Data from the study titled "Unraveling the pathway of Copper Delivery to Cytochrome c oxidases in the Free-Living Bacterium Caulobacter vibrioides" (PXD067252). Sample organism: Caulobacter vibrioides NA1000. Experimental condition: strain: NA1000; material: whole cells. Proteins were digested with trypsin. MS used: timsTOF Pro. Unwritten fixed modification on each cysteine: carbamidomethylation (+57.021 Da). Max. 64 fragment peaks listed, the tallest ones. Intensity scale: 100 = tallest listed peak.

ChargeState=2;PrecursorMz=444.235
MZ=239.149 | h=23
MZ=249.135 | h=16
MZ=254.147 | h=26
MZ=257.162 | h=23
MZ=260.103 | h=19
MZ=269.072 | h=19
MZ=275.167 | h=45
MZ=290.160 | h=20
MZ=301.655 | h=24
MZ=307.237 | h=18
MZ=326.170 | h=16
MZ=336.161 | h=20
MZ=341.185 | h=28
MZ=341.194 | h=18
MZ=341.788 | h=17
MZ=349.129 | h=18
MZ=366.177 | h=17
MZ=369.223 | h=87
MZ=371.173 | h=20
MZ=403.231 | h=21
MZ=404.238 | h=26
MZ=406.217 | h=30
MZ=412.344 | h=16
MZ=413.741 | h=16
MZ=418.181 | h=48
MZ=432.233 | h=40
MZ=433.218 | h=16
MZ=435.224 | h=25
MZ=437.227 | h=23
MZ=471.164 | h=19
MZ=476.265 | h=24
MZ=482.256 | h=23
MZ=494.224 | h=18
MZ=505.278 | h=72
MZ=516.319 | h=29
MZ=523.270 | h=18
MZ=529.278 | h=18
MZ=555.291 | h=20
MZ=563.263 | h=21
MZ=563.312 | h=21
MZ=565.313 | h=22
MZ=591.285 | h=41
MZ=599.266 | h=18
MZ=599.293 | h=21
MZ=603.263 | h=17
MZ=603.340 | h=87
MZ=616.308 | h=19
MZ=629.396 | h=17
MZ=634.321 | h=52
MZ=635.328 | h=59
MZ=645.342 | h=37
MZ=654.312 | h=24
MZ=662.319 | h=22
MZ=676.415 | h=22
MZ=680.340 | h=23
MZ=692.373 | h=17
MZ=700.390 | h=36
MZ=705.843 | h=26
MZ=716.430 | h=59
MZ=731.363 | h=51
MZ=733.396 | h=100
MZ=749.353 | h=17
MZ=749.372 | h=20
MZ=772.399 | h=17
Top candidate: GPVEVMQK, firm
PTMs: none
Matched peaks: 275.167 = y2; 406.217 = y3; 505.278 = y4; 634.321 = y5; 733.396 = y6; 254.147 = b3; 482.256 = b5; 257.162 = y2-H2O; 616.308 = y5-H2O; 435.224 = precursor-H2O^2; 326.170 = PVE internal